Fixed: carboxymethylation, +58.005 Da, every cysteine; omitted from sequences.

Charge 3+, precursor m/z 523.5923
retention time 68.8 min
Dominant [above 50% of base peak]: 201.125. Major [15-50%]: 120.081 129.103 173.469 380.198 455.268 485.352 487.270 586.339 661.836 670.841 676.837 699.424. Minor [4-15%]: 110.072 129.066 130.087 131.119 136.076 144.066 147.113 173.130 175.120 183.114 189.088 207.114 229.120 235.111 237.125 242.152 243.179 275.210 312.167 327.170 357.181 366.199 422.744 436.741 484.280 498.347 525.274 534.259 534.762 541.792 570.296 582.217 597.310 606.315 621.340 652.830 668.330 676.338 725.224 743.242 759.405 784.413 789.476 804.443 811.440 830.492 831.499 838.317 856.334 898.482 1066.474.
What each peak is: 201.125 a2, 129.103 y1-H2O, 670.841 y11²⁺, 661.836 y11-H2O²⁺, 485.352 y4, 147.113 y1, 275.210 y2, 229.120 b2, 130.087 y1-NH3, 606.315 y10²⁺, 484.280 y8²⁺, 597.310 y10-H2O²⁺, 541.792 y9²⁺, 110.072 imm(H), 830.492 y7, 243.179 y4²⁺
Sequence: DLEEDHACIPIKK (99%)
Modified residues: only the fixed ones
Calculated mass: 1567.7552 Da
Intensity explained: 40%
Bonds covered: 8 of 12
Protein: Elongation factor 2 (EEF2, P13639)
Organism: Homo sapiens
Measured neutral mass: 1567.755 Da
Order not fixed by the main ion series: D1-L2, A7-I9, P10-I11

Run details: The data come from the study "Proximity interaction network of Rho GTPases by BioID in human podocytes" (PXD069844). The sample was taken from Homo sapiens. BioID proximity labelling in immortalized human podocytes with BirA-tagged RhoA, Rac1 and Cdc42 baits. Baits cover wild-type, nucleotide-free and constitutively active forms to map interactors of each nucleotide state. Sample details: material: immortalized podocytes, streptavidin pulldown; treatment: BioID bait Rac1; genotype: wild type. Proteolysis was carried out with trypsin. The instrument in this experiment was Orbitrap Fusion.